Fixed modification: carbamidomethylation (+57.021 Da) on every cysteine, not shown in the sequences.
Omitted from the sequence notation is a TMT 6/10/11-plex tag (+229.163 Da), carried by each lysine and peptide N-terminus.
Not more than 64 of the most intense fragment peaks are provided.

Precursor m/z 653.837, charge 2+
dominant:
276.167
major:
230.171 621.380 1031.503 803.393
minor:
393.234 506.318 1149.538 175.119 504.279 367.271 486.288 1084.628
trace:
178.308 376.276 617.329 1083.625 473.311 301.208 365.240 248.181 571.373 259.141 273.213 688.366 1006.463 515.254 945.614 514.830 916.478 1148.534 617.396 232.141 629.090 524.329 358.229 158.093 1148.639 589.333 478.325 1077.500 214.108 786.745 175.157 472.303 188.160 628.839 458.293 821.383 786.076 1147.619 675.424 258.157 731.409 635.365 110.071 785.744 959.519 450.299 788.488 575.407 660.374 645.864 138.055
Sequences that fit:
1) AGQMADLDTR (confidence 99%)
Mods: only the fixed ones
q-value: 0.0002
Ions assigned: y1-NH3 158.093, y1 175.119, intact tag 230.171, y2-H2O 258.157, y2-NH3 259.141, a1 273.213, y2 276.167, b1 301.208, b2 358.229, a3 458.293, b3 486.288, y4 504.279, a4 589.333, b4 617.329, a5 660.374, b5 688.366, b6 803.393, y7 821.383, b7 916.478, y9 1006.463, b8 1031.503

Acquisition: Species of origin: Arabidopsis thaliana. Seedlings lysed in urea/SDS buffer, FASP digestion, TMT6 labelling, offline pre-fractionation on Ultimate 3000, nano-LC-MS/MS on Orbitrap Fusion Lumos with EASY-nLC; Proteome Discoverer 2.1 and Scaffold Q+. Sample details: strain: Col-4; material: seedlings; genotype: wild type; medium: half-strength Murashige and Skoog, 1% sucrose, agar; fraction: 5. Cleavage enzyme: trypsin. The spectra come from Orbitrap Fusion Lumos, and fragmentation was by HCD.